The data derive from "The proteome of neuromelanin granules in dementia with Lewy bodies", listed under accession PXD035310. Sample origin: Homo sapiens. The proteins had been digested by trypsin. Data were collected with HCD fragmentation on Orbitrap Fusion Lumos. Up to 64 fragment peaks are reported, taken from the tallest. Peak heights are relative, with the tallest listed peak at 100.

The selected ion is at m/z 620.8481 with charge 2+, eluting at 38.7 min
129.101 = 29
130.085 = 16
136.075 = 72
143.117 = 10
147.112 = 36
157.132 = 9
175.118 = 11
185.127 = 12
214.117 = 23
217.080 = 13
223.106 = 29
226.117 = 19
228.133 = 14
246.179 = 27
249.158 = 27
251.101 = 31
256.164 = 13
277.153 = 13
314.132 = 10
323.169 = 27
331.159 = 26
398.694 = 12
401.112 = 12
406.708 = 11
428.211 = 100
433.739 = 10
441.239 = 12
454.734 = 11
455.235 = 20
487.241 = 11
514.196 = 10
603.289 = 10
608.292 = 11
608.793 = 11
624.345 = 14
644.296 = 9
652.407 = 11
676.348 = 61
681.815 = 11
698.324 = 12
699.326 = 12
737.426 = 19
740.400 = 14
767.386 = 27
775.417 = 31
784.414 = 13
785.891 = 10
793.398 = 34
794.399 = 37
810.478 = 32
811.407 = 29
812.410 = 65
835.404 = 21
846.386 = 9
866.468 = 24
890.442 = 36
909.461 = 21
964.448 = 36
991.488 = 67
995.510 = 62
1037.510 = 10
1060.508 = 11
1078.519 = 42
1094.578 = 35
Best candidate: RLPE[Carbamidomethyl]AIEEVK (25%); or [Carbamidomethyl]-RLPEAIEEVK (15%)
Assignments, taking the likeliest candidate: y1+ +K (147.11); y2+ +V (246.18); b5+ (624.35); b6+ +I (737.43); b7+ +E (866.47); b7++ (433.74); b8+ +E (995.51); b9+ +V (1094.58); y1-H2O+ (129.10); y1-NH3+ (130.09); y4-NH3+ (487.24)